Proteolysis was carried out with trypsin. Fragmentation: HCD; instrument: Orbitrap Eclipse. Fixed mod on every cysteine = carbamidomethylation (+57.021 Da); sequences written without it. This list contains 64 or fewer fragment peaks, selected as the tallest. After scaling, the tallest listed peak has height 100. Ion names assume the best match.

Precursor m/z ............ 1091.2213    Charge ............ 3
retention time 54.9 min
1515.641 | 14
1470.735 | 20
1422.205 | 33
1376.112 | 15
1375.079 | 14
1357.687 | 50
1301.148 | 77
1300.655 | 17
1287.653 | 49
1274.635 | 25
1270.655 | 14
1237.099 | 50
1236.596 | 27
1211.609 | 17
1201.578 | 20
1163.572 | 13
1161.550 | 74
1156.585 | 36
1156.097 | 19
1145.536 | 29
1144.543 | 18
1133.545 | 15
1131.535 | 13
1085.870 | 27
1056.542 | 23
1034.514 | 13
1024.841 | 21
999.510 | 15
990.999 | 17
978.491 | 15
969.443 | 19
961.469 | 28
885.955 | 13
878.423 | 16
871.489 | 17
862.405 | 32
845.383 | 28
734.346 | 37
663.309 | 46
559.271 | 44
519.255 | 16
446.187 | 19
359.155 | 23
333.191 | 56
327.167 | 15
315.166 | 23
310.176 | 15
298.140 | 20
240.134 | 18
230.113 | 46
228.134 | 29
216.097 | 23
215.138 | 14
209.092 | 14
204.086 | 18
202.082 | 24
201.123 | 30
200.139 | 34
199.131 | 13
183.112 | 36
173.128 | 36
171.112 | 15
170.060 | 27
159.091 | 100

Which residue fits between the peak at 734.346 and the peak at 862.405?
A residue mass of 128.059, that of glutamine (Q), matches the observed gap of 128.059.

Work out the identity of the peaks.
y2 333.19
y4 519.26
y6 663.31
y7 734.35
y8 862.41
y9 961.47
y11 1161.55
y12 1274.64
y20^2+ 1144.54
y22^2+ 1236.60
y23^2+ 1300.66
b2 201.12
b5 559.27
b8 871.49
b17^2+ 999.51
b20^2+ 1156.10
y8-17 845.38
y13-18 1357.69
b2-18 183.11
b17-17^2+ 991.00
a2 173.13
int(KA) 200.14
int(GSG) 202.08
int(TI) 215.14
int(AGS) 216.10
int(VQ) 228.13
int(TQ) 230.11
int(TQE) 359.16
int(STQE) 446.19
imm. W 159.09
y22^2+ isotope 1237.10

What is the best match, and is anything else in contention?
LSTQEIKALYRASFCQTIAEVQAGSGEWK (99%)

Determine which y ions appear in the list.
y2, y4, y6, y7, y8, y9, y11, y12, y20, y22 and y23.

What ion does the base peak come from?
At m/z 159.091: imm. W, corresponding to the immonium ion of tryptophan.